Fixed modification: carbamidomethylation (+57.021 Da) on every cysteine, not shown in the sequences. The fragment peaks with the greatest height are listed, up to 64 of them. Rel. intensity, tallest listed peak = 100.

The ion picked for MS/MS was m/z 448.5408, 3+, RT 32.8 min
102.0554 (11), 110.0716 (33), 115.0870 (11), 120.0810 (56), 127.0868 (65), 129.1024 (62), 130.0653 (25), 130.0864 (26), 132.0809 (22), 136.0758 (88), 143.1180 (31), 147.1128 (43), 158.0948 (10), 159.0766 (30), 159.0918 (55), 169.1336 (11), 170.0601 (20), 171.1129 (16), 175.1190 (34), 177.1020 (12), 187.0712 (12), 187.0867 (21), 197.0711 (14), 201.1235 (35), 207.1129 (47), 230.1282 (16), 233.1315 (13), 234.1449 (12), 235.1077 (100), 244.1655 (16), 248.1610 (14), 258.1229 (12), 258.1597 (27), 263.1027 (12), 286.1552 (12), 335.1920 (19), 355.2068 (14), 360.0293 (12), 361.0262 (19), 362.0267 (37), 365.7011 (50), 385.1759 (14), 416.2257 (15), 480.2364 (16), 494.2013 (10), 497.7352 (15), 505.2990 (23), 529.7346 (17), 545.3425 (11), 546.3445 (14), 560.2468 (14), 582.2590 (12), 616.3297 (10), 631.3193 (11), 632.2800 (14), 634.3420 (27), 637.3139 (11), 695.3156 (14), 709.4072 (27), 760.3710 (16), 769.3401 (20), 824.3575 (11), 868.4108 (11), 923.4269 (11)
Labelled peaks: 102.0554 immonium E; 110.0716 immonium H; 129.1024 y(1)-H2O; 130.0864 y(1)-NH3; 136.0758 immonium Y; 147.1128 y(1); 159.0918 immonium W; 248.1610 y(2); 258.1597 a(2); 286.1552 b(2); 497.7352 y(8)-CH4SO++; 529.7346 y(8)++; 631.3193 y(5)-CH4SO; 695.3156 y(5); 824.3575 y(6); 923.4269 y(7)-CH4SO
First choice: VWAYEHM[Oxidation]YTK (0.98)
PTMs: oxidation on M7
Formula: C63H86N14O17S
Calculated monoisotopic mass: 1342.6016 Da
Precursor error: -0.8 ppm
Share of listed intensity explained: 30%
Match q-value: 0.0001
Measured neutral mass: 1342.601 Da
Order not fixed by the main ion series: V1-W2, A3-Y4, H6-Y8

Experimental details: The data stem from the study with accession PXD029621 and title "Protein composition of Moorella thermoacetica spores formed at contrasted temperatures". organism=Moorella thermoacetica ATCC 39073. Sample conditions: strain: ATCC 39073; material: spores; treatment: sporulation at 55 °C; medium: meat liver agar; extract: total spore protein extract. Protease used: trypsin. Instrument and fragmentation method: Exactive Plus, HCD.